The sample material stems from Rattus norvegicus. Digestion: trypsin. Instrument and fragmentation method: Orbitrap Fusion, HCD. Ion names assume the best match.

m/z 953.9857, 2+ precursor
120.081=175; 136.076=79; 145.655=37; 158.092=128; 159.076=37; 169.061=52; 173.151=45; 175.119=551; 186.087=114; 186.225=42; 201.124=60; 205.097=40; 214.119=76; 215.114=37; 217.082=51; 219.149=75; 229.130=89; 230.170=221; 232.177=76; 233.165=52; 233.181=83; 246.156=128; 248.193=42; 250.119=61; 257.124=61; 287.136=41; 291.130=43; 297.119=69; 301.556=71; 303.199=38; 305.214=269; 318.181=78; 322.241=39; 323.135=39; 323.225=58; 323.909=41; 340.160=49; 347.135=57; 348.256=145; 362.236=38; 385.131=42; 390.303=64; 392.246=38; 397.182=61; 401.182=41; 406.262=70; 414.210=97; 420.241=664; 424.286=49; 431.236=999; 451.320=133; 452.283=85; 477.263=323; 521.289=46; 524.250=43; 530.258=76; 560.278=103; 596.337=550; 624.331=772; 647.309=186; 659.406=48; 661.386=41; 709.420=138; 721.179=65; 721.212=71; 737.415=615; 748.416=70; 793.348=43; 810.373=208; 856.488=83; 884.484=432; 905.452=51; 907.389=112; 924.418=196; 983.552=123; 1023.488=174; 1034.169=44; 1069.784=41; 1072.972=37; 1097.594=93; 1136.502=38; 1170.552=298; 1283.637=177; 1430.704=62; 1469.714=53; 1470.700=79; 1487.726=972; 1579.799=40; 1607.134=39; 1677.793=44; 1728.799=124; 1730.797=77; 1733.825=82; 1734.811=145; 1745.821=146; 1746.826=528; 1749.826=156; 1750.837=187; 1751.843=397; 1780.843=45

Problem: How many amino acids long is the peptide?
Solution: The peptide has 14 residues.

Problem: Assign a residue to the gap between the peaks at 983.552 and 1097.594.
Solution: The match is asparagine (N): gap 114.042, residue mass 114.043.

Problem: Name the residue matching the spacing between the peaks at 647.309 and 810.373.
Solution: The difference is 163.064, which corresponds to tyrosine (Y), residue mass 163.063.

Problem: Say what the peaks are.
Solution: 175.119 y1; 246.156 y2; 431.236 y4; 560.278 y5; 647.309 y6; 810.373 y7; 924.418 y8; 1023.488 y9; 1170.552 y10; 1283.637 y11; 1430.704 y12; 1487.726 y13; 420.241 b1; 477.263 b2; 624.331 b3; 737.415 b4; 884.484 b5; 983.552 b6; 1097.594 b7; 158.092 y1-NH3; 229.130 y2-NH3; 414.210 y4-NH3; 793.348 y7-NH3; 907.389 y8-NH3; 1469.714 y13-H2O; 1470.700 y13-NH3; 392.246 a1; 596.337 a3; 709.420 a4; 856.488 a5; 186.087 int GQ; 205.097 int GF; 214.119 int VN; 217.082 int SE; 257.124 int GQA; 318.181 int GFI; 524.250 int FVNY; 120.081 F immonium; 136.076 Y immonium; 305.214 cleaved tag

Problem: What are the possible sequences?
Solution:
1. [+304.2071]-DGFIFVNYSEGQAR: secure